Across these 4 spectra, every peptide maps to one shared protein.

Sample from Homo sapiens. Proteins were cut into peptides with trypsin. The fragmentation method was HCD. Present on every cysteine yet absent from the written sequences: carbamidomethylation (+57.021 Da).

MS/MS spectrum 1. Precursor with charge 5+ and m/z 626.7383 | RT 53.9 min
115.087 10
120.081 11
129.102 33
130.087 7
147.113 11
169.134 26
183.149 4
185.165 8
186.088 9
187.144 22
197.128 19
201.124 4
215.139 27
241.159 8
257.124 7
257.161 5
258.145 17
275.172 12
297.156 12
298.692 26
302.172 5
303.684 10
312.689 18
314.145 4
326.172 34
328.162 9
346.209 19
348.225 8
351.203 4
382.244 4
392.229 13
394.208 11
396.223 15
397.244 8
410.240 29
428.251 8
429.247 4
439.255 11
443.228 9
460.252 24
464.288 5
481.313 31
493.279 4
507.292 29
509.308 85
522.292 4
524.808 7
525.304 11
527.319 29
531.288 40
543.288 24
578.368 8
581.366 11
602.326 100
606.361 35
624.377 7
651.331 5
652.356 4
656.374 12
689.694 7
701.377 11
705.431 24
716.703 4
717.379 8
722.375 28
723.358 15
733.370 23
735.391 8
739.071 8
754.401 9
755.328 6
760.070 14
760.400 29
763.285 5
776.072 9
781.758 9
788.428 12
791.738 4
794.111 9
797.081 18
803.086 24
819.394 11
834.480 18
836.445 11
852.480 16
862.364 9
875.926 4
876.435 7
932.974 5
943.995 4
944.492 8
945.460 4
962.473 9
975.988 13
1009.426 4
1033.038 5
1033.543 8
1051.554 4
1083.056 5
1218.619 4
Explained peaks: 602.326 is y6 | 509.308 is b5-H2O | 531.288 is y5 | 606.361 is b6-H2O | 326.172 is int PVE | 129.102 is y1-H2O | 410.240 is b4-H2O | 760.400 is y20+++ 13C | 527.319 is b5 | 722.375 is y19+++ | 215.139 is int IT | 169.134 is int VP-CO | 803.086 is y21+++ | 460.252 is y4 | 705.431 is b7-H2O | 733.370 is y7 | 187.144 is int IT-CO | 197.128 is int VP | 346.209 is y3 | 312.689 is b6++ | 834.480 is b8-H2O | 258.145 is y2-NH3 | 852.480 is b8 | 760.070 is y20+++ | 975.988 is y17++ | 275.172 is y2 | 297.156 is b3-H2O | 439.255 is int PVEI | 819.394 is y14++ | 525.304 is b10-NH3++ | 147.113 is y1 | 303.684 is b6-H2O++ | 443.228 is y4-NH3 | 962.473 is y9 | 328.162 is int AANA | 186.088 is int AN | 944.492 is y17-CH4SO++ 13C | 428.251 is b4 | 257.124 is int AAN | 130.087 is y1-NH3 | 524.808 is b10-H2O++ | 876.435 is y15++ 13C | 624.377 is b6 | 257.161 is y2-H2O | 302.172 is int TIS | 1083.056 is y19++ | 875.926 is y15++ | 943.995 is y17-CH4SO++ | 314.145 is int NAQ | 201.124 is int IS
Best match: EGKIVPVEITISLLKREM(+15.99)DQTMAANAQK
Confidence in the match: 98%
Other contenders: none found

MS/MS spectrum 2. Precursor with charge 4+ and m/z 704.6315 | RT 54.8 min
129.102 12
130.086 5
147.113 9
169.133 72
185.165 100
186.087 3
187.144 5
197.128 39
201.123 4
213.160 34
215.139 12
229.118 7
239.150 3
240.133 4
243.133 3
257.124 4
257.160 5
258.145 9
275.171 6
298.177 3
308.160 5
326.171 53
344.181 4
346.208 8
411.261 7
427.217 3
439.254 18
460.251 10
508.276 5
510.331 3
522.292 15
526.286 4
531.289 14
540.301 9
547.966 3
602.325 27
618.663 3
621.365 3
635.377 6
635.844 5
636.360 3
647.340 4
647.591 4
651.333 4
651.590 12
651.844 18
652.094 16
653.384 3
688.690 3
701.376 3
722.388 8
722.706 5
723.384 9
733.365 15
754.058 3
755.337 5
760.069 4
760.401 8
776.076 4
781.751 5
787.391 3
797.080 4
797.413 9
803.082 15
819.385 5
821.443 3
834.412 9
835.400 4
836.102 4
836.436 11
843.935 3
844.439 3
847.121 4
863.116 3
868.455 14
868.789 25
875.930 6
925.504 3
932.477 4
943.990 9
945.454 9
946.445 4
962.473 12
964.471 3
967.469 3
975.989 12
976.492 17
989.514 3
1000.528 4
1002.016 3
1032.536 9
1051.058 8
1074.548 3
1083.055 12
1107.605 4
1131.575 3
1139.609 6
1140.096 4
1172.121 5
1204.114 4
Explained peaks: 185.165 is a2 | 169.133 is int VP-CO | 326.171 is int PVE | 197.128 is int VP | 213.160 is b2 | 602.325 is y6 | 868.789 is y23+++ 13C | 439.254 is int PVEI | 651.844 is y23++++ 13C | 976.492 is y17++ 13C | 652.094 is y23++++ 13C2 | 803.082 is y21+++ | 733.365 is y7 | 868.455 is y23+++ | 531.289 is y5 | 975.989 is y17++ | 651.590 is y23++++ | 215.139 is int IT | 1083.055 is y19++ | 962.473 is y9 | 129.102 is y1-H2O | 836.436 is y22+++ 13C | 460.251 is y4 | 258.145 is y2-NH3 | 1032.536 is y18++ | 834.412 is y8 | 945.454 is y9-NH3 | 943.990 is y17-CH4SO++ | 540.301 is int PVEIT | 147.113 is y1 | 346.208 is y3 | 1051.058 is y19-CH4SO++ | 760.401 is y20+++ 13C | 229.118 is int VE | 875.930 is y15++ | 275.171 is y2 | 819.385 is y14++ | 130.086 is y1-NH3 | 308.160 is int PVE-H2O | 257.160 is y2-H2O | 755.337 is y13++ | 187.144 is int IT-CO | 1172.121 is y21-CH4SO++ | 1204.114 is y21++ | 932.477 is y16++ | 1107.605 is b19++ | 1000.528 is y18-CH4SO++ | 344.181 is int EIT | 836.102 is y22+++ | 257.124 is int AAN | 201.123 is int IS | 760.069 is y20+++ | 967.469 is y17-NH3++ | 1074.548 is y19-NH3++ | 186.087 is int AN | 243.133 is int EI | 844.439 is y15-CH4SO++ 13C | 688.690 is y18+++ | 653.384 is int PVEITI | 787.391 is y14-CH4SO++ | 843.935 is y15-CH4SO++
Best match: IVPVEITISLLKREM(+15.99)DQTMAANAQK
Confidence in the match: 99%
Other contenders: none found

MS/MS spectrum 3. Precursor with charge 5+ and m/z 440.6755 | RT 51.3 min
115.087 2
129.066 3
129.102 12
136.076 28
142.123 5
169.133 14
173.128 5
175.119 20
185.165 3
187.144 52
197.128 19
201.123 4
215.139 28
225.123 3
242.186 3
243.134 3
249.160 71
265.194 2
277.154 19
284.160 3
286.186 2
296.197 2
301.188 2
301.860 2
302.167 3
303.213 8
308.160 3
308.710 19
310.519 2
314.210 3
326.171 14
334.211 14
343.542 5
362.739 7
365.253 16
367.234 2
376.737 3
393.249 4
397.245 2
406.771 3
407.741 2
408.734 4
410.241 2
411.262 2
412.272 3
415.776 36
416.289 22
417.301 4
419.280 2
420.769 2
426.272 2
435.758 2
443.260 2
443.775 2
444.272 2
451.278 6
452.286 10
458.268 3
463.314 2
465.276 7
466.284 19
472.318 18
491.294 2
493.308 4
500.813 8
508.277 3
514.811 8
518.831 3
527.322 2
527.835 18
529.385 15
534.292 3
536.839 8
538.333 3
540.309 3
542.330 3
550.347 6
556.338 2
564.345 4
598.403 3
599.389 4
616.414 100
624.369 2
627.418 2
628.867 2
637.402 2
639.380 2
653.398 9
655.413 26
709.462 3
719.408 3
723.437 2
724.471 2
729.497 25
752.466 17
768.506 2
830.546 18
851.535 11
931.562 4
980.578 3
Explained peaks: 616.414 is y5 | 249.160 is a2 | 187.144 is int IT-CO | 415.776 is y7++ | 136.076 is immonium Y | 215.139 is int IT | 729.497 is y6 | 175.119 is y1 | 197.128 is int VP | 308.710 is y5++ | 277.154 is b2 | 466.284 is b8++ | 527.835 is y9-H2O++ | 830.546 is y7 | 472.318 is y8++ | 365.253 is y6++ | 529.385 is y4 | 169.133 is int VP-CO | 326.171 is int PVE | 303.213 is y2 | 514.811 is b9++ | 536.839 is y9++ | 173.128 is int IS-CO | 343.542 is b9+++ | 201.123 is int IS | 599.389 is y5-NH3 | 564.345 is b10++ | 931.562 is b8 | 534.292 is b4 | 406.771 is y7-H2O++ | 308.160 is int PVE-H2O | 225.123 is int EI-H2O | 242.186 is int IK | 719.408 is b6 | 243.134 is int EI | 598.403 is y5-H2O | 314.210 is int ISL | 463.314 is y8-H2O++ | 443.260 is int KEGK | 265.194 is y4++ | 286.186 is y2-NH3 | 407.741 is b7-H2O++ | 628.867 is b11++ | 296.197 is int VPV
Best match: YIKEGKIVPVEITISLLKR
Confidence in the match: 99%
Other contenders: none found

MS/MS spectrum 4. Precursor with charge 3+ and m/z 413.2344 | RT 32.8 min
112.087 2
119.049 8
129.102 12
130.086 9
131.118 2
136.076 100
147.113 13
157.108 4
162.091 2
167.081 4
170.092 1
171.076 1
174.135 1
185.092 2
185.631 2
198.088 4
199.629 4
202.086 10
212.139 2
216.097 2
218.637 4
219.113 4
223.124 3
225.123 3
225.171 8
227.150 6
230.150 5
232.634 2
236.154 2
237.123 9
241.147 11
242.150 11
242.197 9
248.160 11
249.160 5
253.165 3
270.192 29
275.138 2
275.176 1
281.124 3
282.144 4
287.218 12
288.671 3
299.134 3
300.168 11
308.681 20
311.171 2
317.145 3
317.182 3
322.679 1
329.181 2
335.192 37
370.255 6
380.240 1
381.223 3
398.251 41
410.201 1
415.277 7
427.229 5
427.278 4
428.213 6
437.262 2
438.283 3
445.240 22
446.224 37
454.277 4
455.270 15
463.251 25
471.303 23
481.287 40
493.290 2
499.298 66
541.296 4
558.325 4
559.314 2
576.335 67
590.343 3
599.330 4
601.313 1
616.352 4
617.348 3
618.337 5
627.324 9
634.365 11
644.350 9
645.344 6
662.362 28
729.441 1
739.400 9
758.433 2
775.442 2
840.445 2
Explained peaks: 136.076 is immonium Y | 576.335 is y5 | 499.298 is b4 | 398.251 is b3 | 481.287 is b4-H2O | 446.224 is y4-NH3 | 335.192 is y3 | 270.192 is b2 | 662.362 is b5 | 463.251 is y4 | 471.303 is a4 | 445.240 is y4-H2O | 147.113 is y1 | 129.102 is y1-H2O | 248.160 is y2 | 242.150 is int IQ | 634.365 is a5 | 241.147 is b4-H2O++ | 130.086 is y1-NH3 | 644.350 is b5-H2O | 739.400 is y6 | 242.197 is a2 | 370.255 is a3 | 230.150 is y2-H2O | 558.325 is y5-H2O | 198.088 is int QS-H2O | 541.296 is y9++ | 199.629 is b3++ | 223.124 is y4-H2O++ | 381.223 is b3-NH3 | 317.182 is y3-H2O | 317.145 is int QST | 253.165 is b2-NH3 | 299.134 is int QST-H2O | 288.671 is y5++ | 216.097 is int QS | 775.442 is b6 | 329.181 is int LQS | 840.445 is y7 | 311.171 is int LQS-H2O | 112.087 is immonium R-NH3 | 322.679 is b5-H2O++ | 380.240 is b3-H2O
Best match: RIQTYLQSTK
Confidence in the match: 99%
Other contenders: none found

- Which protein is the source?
  UMP-CMP kinase (CMPK1, P30085).

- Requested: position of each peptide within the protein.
  YIKEGKIVPVEITISLLKR (56-74), EGKIVPVEITISLLKREMDQTMAANAQK (59-86), IVPVEITISLLKREMDQTMAANAQK (62-86), RIQTYLQSTK (151-160).

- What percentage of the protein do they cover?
  21%, that is 41 of 196 residues.